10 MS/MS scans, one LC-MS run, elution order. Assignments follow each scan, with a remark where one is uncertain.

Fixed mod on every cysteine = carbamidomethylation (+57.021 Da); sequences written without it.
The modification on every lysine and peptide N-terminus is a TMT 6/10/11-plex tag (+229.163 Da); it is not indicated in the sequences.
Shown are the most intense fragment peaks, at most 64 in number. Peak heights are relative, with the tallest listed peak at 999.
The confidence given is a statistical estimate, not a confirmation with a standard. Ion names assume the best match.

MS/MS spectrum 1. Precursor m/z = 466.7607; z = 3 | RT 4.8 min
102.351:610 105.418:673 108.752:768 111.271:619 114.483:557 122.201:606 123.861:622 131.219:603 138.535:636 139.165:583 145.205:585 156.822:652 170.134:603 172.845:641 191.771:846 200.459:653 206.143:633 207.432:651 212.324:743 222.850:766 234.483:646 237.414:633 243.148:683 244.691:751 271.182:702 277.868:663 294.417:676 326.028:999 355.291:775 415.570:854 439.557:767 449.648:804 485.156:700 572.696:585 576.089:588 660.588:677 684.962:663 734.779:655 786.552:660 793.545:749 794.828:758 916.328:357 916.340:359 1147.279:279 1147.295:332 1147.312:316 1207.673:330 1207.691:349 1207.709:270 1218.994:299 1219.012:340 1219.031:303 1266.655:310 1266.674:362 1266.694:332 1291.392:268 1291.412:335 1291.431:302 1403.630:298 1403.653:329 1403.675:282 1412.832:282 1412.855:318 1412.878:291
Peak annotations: none
Possible peptides: unidentified

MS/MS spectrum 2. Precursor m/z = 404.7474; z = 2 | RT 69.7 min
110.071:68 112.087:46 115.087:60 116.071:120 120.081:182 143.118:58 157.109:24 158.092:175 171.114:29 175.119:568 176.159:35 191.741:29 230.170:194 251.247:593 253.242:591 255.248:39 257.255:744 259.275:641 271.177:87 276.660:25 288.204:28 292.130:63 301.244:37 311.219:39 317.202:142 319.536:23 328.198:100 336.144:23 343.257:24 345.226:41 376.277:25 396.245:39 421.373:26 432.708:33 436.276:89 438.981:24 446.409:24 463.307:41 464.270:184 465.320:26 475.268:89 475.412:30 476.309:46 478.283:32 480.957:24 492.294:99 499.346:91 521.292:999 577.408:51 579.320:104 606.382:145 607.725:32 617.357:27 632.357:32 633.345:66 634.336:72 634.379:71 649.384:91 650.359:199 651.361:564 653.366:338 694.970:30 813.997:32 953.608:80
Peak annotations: none
Possible peptides: unassigned

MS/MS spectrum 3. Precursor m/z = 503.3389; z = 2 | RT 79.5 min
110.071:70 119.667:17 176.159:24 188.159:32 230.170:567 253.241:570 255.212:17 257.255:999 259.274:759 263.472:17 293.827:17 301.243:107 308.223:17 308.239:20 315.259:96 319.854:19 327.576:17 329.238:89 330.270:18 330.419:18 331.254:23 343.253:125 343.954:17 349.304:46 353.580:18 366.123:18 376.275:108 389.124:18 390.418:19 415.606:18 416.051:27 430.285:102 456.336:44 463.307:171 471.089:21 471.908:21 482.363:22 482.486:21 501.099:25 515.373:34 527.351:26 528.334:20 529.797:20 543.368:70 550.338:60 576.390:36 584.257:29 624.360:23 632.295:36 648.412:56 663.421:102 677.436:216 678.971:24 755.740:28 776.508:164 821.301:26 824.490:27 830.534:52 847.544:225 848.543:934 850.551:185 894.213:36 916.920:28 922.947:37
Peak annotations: none
Possible peptides: no confident match

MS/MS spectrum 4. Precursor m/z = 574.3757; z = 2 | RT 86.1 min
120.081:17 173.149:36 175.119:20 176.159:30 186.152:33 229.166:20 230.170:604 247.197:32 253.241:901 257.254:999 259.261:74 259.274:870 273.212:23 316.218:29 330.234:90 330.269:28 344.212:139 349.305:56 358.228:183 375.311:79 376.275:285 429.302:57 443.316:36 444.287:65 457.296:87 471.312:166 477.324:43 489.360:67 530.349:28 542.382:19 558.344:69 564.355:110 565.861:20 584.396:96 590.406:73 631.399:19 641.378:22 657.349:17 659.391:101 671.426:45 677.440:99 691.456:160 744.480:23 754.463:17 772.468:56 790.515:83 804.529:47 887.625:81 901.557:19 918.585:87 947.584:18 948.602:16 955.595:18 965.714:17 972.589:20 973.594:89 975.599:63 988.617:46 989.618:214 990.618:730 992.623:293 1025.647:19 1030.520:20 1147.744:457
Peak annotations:
376.28  y1
477.32  y2
564.36  y3
677.44  y4
790.52  y5
358.23  b2
471.31  b3
584.40  b4
671.43  b5
772.47  b6
754.46  b6-H2O
273.21  a1
330.23  a2
443.32  a3
744.48  a6
565.86  p-NH3++
1147.74  p
230.17  cleaved tag
Possible peptides:
1) AGLLSTK, likely

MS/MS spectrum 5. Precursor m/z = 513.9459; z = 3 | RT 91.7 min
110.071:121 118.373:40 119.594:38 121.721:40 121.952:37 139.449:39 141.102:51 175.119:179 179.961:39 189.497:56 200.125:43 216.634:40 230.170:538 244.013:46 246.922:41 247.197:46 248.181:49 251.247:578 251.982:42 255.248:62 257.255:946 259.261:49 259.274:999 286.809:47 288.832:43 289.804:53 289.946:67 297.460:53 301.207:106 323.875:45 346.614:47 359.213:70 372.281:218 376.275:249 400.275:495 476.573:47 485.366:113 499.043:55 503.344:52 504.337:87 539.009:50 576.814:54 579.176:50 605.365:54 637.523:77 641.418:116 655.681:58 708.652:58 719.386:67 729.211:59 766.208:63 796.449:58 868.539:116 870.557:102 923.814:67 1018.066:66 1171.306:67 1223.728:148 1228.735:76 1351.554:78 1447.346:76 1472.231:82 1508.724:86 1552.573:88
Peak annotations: none
Possible peptides: unassigned

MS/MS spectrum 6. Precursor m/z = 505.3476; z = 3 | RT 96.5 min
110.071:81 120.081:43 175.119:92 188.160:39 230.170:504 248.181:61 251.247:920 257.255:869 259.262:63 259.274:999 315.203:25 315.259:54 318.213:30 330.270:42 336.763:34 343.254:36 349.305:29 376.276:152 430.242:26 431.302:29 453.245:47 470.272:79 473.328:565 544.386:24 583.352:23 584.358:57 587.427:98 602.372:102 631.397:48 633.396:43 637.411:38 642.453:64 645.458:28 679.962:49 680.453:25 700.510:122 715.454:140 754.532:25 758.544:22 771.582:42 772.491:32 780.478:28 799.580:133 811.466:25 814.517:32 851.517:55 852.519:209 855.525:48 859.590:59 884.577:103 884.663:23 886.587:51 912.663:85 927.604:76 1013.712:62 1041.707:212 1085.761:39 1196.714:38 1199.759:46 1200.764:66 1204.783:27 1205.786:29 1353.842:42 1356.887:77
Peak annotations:
376.28  y1
473.33  y2
602.37  y3
814.52  y5
927.60  y6
587.43  b1
700.51  b2
912.66  b4
1041.71  b5
584.36  y3-H2O
884.66  a4
1013.71  a5
230.17  cleaved tag
Possible peptides:
1) KIIVEPK, unlikely
2) KIVIPEK, unlikely

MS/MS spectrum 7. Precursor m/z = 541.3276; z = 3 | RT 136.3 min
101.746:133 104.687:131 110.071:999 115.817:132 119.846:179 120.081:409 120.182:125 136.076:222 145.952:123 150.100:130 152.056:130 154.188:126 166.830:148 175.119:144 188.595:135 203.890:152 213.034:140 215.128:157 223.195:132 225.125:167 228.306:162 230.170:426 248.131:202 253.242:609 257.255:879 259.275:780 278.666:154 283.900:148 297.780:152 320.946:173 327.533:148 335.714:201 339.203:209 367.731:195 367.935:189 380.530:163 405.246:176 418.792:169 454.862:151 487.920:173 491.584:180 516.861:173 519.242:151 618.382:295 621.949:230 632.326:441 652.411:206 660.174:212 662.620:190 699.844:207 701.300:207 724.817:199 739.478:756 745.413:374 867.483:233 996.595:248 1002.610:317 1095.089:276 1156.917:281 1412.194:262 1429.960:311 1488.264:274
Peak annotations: none
Possible peptides: unassigned

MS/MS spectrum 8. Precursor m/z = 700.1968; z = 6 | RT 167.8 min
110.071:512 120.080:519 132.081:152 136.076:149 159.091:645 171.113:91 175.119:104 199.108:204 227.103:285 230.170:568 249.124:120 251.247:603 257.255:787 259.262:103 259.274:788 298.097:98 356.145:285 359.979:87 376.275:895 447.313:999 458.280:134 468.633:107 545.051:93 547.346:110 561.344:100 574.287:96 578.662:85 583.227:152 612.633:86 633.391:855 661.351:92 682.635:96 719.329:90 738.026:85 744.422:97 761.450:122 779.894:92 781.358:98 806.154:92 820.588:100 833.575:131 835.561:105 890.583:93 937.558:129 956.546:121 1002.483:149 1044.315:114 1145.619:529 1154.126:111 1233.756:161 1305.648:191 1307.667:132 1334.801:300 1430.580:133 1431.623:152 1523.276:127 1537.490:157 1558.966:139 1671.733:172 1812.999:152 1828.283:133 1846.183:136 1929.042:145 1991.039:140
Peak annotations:
376.28  y1
447.31  y2
633.39  y3
761.45  y4
1145.62  y7
1305.65  y8
1233.76  b7
1334.80  b8
744.42  y4-NH3
171.11  int VA
199.11  int TP
227.10  int PE
298.10  int HC
356.15  int PEE
110.07  immonium H
120.08  immonium F
159.09  immonium W
230.17  cleaved tag
Possible peptides:
1) FKETGVLTPEEFVAAGDHMVHHCPTWQWAK, probable

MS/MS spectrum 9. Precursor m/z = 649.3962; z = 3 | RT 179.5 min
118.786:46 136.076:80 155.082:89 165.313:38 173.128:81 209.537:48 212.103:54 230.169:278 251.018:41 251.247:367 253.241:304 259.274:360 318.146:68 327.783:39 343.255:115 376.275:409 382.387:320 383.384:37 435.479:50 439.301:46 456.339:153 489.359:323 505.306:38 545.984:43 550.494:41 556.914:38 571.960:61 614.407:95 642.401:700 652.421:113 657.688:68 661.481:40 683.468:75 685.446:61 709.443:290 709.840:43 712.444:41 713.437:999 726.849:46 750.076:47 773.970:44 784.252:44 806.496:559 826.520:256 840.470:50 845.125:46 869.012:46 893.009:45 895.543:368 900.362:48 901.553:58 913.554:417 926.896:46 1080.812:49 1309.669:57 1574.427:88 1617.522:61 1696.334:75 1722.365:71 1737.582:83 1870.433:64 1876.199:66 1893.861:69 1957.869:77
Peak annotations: none
Possible peptides: no reliable match

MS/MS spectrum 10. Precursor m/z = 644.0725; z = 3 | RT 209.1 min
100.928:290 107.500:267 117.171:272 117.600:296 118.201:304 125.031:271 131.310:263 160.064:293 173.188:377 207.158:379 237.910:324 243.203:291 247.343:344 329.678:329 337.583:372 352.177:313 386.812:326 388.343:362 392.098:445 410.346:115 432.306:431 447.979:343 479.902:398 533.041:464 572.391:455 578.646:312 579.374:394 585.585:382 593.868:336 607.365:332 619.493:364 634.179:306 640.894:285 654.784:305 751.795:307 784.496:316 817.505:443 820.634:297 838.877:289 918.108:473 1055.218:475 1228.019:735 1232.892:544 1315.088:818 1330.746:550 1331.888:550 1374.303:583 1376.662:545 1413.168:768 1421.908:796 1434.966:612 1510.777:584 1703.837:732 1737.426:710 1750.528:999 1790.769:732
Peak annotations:
572.39  y3
607.37  b3
817.51  b5
579.37  a3
Possible peptides:
1) TLYPLLSEVIPVK, unlikely

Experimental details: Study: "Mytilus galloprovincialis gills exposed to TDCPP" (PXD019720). The sample was obtained from Mytilus galloprovincialis. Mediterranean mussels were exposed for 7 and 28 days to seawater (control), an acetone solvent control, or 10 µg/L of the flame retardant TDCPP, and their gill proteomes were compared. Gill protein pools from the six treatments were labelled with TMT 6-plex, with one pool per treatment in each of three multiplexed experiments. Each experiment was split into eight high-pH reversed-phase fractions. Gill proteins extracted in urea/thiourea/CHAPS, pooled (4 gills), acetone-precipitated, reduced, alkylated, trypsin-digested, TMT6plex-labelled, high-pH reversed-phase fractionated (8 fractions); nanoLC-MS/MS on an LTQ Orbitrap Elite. The sample: run type: fraction series; material: gills; mixed conditions: control, solvent control (acetone) and TDCPP 10 µg/L at 7 and 28 days; extract: high pH reversed-phase peptide fraction; fraction: fraction 7. The protein sample was treated with trypsin for digestion. Data were collected on LTQ Orbitrap Elite.